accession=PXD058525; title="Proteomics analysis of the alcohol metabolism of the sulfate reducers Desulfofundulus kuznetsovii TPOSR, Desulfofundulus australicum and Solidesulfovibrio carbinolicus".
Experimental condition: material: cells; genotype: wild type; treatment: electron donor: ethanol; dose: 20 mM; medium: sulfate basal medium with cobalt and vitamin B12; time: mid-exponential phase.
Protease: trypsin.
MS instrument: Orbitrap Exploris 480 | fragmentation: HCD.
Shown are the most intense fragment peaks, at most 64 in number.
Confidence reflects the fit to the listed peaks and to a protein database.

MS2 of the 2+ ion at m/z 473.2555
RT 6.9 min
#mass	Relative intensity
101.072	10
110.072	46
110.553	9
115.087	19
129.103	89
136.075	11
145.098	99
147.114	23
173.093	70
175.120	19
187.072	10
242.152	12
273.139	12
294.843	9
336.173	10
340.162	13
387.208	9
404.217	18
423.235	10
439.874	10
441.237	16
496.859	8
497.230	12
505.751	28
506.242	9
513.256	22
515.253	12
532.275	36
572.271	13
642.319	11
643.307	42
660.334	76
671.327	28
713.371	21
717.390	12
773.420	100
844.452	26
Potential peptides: {"TALQQAGEK": "99%"}
Precursor mass error: +3.9 ppm; Bond coverage: 6 of 8; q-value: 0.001; Precursor neutral mass: 944.496 Da
What each peak is: y1 (147.114), y4 (404.217), y5 (532.275), y6 (660.334), y7 (773.420), y7(2+) (387.208), y8 (844.452), b2 (173.093), y1-H2O (129.103), y5-NH3 (515.253), y6-H2O (642.319), y6-NH3 (643.307), a2 (145.098), internal GE (187.072), internal LQ (242.152), Imm-Q (101.072)